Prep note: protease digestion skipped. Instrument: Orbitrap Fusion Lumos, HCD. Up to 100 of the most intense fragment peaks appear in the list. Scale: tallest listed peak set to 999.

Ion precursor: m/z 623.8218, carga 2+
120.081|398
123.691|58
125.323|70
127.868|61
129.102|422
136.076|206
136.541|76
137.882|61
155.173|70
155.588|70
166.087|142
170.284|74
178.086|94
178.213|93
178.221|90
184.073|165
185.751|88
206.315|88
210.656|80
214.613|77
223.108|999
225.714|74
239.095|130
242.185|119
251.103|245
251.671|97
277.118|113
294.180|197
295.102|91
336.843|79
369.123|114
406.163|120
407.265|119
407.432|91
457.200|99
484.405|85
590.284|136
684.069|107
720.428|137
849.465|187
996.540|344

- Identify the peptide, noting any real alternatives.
  SYFEEIALKF (very high)

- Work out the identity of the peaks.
  imm. F at 120.081; imm. Y at 136.076; y1 at 166.087; a2 at 223.108; int LK at 242.185; b2 at 251.103; int FE at 277.118; y2 at 294.180; int FEE at 406.163; y3 at 407.265; y6 at 720.428; y7 at 849.465; y8 at 996.540

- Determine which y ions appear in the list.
  y1, y2, y3, y6, y7 and y8.

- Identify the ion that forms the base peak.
  The identity of the m/z 223.108 peak is a2: the first 2 residues (SY), charge 1+, minus CO.